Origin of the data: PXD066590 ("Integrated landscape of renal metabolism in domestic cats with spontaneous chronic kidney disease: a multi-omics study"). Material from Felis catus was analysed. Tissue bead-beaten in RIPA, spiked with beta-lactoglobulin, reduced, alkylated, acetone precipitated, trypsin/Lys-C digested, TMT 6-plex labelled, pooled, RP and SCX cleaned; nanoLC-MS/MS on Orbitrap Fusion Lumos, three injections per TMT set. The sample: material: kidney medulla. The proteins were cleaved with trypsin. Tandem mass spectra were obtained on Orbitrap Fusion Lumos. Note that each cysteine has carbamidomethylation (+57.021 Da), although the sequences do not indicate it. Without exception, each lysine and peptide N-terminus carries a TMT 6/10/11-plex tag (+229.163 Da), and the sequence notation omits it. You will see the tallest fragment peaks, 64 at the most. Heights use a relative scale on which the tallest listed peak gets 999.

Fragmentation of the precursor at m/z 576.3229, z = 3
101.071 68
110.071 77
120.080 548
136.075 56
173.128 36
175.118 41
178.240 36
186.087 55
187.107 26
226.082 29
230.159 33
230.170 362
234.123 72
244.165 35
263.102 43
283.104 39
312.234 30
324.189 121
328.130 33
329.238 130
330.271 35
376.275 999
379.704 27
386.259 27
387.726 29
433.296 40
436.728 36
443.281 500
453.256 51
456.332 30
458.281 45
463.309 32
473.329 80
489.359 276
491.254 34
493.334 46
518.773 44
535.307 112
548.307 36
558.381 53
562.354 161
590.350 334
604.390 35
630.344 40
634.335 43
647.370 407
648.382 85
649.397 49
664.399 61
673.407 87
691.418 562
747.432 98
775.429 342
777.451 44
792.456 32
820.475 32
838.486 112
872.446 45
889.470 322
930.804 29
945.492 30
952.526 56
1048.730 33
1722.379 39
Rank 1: VNFGQNFDSLK (prob. 0.99)
Elemental formula: C73[13C]8H125N17[15N]2O22; Error: +0.8 ppm; Share of listed intensity explained: 76%; Bonds covered: 9 of 10; Protein: VWFA domain-containing protein (COL6A6, A0ABI7ZNB0); Protein positions: 592-602; Species: Felis catus; Precursor neutral mass: 1725.947 Da; Residues whose order the peaks leave open: D8-S9
Fragment matches:
ion	m/z
Imm-Q	101.07
Imm-F	120.08
GQ internal	186.09
cleaved tag	230.17
FD internal	263.10
b1	329.24
y1	376.28
b2	443.28
y2	489.36
y3-H2O	558.38
a3	562.35
b3	590.35
b4-NH3	630.34
y9-NH3 2+	634.34
b4	647.37
y4-H2O	673.41
y4	691.42
a5	747.43
b5	775.43
y5-H2O	820.48
y5	838.49
b6-NH3	872.45
b6	889.47
y6	952.53